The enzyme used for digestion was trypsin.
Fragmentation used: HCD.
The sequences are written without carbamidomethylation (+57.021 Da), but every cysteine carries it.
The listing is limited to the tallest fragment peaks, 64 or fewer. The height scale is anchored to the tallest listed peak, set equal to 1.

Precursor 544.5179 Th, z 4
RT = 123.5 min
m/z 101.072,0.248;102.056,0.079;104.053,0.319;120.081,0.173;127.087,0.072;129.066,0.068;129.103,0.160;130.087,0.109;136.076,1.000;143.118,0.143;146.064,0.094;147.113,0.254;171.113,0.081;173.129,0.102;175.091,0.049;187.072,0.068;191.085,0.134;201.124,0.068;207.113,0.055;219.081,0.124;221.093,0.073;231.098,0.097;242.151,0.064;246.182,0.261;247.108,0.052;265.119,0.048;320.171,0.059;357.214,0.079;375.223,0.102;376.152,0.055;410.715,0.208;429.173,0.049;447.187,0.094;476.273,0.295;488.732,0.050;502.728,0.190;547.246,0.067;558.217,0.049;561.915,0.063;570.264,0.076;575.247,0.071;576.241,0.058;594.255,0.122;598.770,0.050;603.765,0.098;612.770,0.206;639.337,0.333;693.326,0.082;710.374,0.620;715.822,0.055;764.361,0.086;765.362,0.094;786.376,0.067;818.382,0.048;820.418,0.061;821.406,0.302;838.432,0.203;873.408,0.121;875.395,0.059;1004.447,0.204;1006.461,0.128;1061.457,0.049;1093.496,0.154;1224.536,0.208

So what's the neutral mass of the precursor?
Mass (neutral) 2174.042 Da, computed as (m/z − 1.00728) × 4.

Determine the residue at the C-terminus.
Lysine, written K.

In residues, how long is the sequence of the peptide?
20 residues long.

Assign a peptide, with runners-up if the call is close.
MSGSGRELGEYGLQAYTEVK, probability 99%

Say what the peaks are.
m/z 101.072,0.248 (Q immonium);102.056,0.079 (E immonium);104.053,0.319 (M immonium);120.081,0.173 (unknown);127.087,0.072 (unknown);129.066,0.068 (unknown);129.103,0.160 (y1-H2O);130.087,0.109 (y1-NH3);136.076,1.000 (Y immonium);143.118,0.143 (int. LG-CO);146.064,0.094 (unknown);147.113,0.254 (y1);171.113,0.081 (int. LG);173.129,0.102 (unknown);175.091,0.049 (unknown);187.072,0.068 (int. GE);191.085,0.134 (a2);201.124,0.068 (unknown);207.113,0.055 (unknown);219.081,0.124 (b2);221.093,0.073 (int. YG);231.098,0.097 (int. TE);242.151,0.064 (int. LQ);246.182,0.261 (y2);247.108,0.052 (int. YT-H2O);265.119,0.048 (int. YT);320.171,0.059 (y5 2+);357.214,0.079 (y3-H2O);375.223,0.102 (y3);376.152,0.055 (unknown);410.715,0.208 (y7-H2O 2+);429.173,0.049 (unknown);447.187,0.094 (unknown);476.273,0.295 (y4);488.732,0.050 (unknown);502.728,0.190 (b10 2+);547.246,0.067 (unknown);558.217,0.049 (unknown);561.915,0.063 (unknown);570.264,0.076 (unknown);575.247,0.071 (unknown);576.241,0.058 (unknown);594.255,0.122 (unknown);598.770,0.050 (unknown);603.765,0.098 (b12-H2O 2+);612.770,0.206 (b12 2+);639.337,0.333 (y5);693.326,0.082 (unknown);710.374,0.620 (y6);715.822,0.055 (unknown);764.361,0.086 (unknown);765.362,0.094 (unknown);786.376,0.067 (unknown);818.382,0.048 (b8);820.418,0.061 (y7-H2O);821.406,0.302 (y7-NH3);838.432,0.203 (y7);873.408,0.121 (unknown);875.395,0.059 (unknown);1004.447,0.204 (b10);1006.461,0.128 (b19-NH3 2+);1061.457,0.049 (unknown);1093.496,0.154 (unknown);1224.536,0.208 (b12)

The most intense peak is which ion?
m/z 136.076 is assigned as Y immonium, that is, the immonium ion of tyrosine.